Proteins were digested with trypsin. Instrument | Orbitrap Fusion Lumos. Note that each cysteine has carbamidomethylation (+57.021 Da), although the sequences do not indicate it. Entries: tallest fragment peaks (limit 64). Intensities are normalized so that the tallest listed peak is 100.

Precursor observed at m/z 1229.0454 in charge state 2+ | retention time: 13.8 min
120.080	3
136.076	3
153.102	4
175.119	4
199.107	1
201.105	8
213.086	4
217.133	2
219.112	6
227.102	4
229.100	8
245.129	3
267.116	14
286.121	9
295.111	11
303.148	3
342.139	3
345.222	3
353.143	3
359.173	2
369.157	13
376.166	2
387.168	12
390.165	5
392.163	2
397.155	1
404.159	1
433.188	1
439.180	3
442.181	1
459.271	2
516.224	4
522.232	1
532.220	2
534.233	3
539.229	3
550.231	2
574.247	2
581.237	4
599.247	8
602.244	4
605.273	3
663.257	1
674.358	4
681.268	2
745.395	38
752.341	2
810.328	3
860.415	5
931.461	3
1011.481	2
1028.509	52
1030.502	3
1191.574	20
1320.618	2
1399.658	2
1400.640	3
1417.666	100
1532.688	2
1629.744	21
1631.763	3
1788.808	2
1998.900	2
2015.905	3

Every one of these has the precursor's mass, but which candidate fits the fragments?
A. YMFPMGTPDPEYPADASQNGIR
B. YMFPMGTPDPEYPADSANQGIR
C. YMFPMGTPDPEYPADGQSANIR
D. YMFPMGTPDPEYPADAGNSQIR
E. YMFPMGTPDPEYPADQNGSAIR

A
b and y ions matched: 17 for A, 15 for B, 14 for C, 15 for D and 14 for E.

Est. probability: 0.99
Marked peaks:
| m/z | ion |
|---|---|
| 120.080 | Imm-F |
| 136.076 | Imm-Y |
| 175.119 | y1 |
| 199.107 | internal-TP |
| 201.105 | internal-PM-CO |
| 213.086 | internal-PD |
| 217.133 | internal-FP-CO |
| 227.102 | internal-PE |
| 229.100 | internal-PM |
| 245.129 | internal-FP |
| 267.116 | a2 |
| 286.121 | internal-PMG |
| 295.111 | b2 |
| 345.222 | y3 |
| 376.166 | internal-MFP |
| 387.168 | internal-PMGT |
| 390.165 | internal-PEY |
| 433.188 | internal-FPMG |
| 439.180 | internal-PDPE |
| 442.181 | b3 |
| 459.271 | y4 |
| 539.229 | b4 |
| 599.247 | internal-PMGTPD |
| 602.244 | internal-PDPEY |
| 674.358 | y6 |
| 745.395 | y7 |
| 810.328 | b7-H2O |
| 860.415 | y8 |
| 931.461 | y9 |
| 1011.481 | y10-NH3 |
| 1028.509 | y10 |
| 1191.574 | y11 |
| 1320.618 | y12 |
| 1399.658 | y13-H2O |
| 1400.640 | y13-NH3 |
| 1417.666 | y13 |
| 1532.688 | y14 |
| 1629.744 | y15 |
| 1998.900 | y19-NH3 |
| 2015.905 | y19 |